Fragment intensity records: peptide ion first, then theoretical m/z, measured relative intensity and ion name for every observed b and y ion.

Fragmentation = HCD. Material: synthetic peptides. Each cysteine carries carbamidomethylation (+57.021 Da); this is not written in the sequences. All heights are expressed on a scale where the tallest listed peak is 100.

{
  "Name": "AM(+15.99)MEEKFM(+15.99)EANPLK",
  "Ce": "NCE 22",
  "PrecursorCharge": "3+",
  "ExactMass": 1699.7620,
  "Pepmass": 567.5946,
  "masses": [741.852, 219.080, 676.332, 611.810, 147.113, 350.120, 547.289, 672.767, 357.250, 515.706, 671.372, 815.370, 818.408, 479.163, 483.242, 542.330, 965.476],
  "heights": [100, 20, 18, 10, 3, 3, 3, 3, 2, 2, 2, 2, 2, 1, 1, 1, 1],
  "assignment": ["y12²⁺", "b2", "y11²⁺", "y10²⁺", "y1", "b3", "y9²⁺", "b11²⁺", "y3", "b8²⁺", "y6", "y13²⁺", "y7", "b4", "y8²⁺", "y5", "y8"]
}

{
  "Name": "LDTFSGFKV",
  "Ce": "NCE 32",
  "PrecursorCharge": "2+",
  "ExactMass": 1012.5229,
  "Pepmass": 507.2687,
  "masses": [785.419, 229.118, 900.446, 537.303, 246.181, 684.372, 450.271, 330.166, 118.086, 393.250],
  "heights": [100, 95, 83, 82, 54, 43, 25, 22, 14, 14],
  "assignment": ["y7", "b2", "y8", "y5", "y2", "y6", "y4", "b3", "y1", "y3"]
}

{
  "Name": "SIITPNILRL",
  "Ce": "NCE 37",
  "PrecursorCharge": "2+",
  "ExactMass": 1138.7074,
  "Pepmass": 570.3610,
  "masses": [725.467, 939.599, 826.515, 201.123, 363.237, 628.414, 314.207, 401.287, 514.371, 288.203, 413.761, 132.102],
  "heights": [100, 62, 59, 47, 21, 12, 6, 5, 5, 3, 3, 2],
  "assignment": ["y6", "y8", "y7", "b2", "y6²⁺", "y5", "b3", "y3", "y4", "y2", "y7²⁺", "y1"]
}

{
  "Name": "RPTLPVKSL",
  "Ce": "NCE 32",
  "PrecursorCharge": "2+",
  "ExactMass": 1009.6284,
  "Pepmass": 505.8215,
  "masses": [664.414, 792.509, 440.274, 468.293, 219.134, 347.229, 132.102, 283.176, 396.758, 543.350, 565.346, 254.161, 854.535, 355.209],
  "heights": [100, 37, 34, 32, 23, 15, 7, 5, 3, 3, 3, 2, 2, 1],
  "assignment": ["b6", "b7", "b8²⁺", "b4", "y2", "y3", "y1", "b5²⁺", "b7²⁺", "y5", "b5", "b2", "y8", "b3"]
}

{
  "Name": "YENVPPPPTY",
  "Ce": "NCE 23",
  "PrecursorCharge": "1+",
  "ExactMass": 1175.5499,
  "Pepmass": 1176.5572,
  "masses": [671.340, 574.287, 477.234, 603.277, 700.330, 797.383, 995.483, 770.408],
  "heights": [100, 7, 4, 4, 3, 2, 2, 1],
  "assignment": ["y6", "y5", "y4", "b5", "b6", "b7", "b9", "y7"]
}